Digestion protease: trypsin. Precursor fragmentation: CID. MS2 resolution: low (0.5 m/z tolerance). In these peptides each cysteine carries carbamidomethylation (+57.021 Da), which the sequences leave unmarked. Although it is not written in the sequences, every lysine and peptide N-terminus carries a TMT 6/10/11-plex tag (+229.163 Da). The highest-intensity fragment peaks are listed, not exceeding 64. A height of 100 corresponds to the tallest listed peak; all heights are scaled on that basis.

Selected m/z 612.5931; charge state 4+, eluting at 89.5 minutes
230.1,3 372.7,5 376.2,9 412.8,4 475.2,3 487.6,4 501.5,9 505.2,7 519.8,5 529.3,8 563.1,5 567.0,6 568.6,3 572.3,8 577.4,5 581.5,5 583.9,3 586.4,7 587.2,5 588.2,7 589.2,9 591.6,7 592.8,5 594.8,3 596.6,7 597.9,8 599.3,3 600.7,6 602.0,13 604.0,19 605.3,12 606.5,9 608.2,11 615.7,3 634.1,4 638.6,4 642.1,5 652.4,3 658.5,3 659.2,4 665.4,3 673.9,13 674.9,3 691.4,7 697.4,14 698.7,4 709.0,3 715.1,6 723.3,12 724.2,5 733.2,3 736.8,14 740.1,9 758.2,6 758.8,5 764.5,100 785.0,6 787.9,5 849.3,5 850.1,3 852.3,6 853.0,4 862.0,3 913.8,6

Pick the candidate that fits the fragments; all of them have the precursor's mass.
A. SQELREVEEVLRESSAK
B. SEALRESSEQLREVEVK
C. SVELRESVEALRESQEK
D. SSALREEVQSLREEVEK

Candidate D. Matched b and y fragment ions: 10 for A, 10 for B, 8 for C and 21 for D.

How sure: 0.99
Annotated peaks: {"376.2": "y1", "475.2": "b3", "505.2": "y2", "572.3": "b13 3+", "588.2": "b4", "608.2": "precursor-H2O 4+", "673.9": "y9 2+", "723.3": "y10 2+", "733.2": "y4", "787.9": "y11 2+"}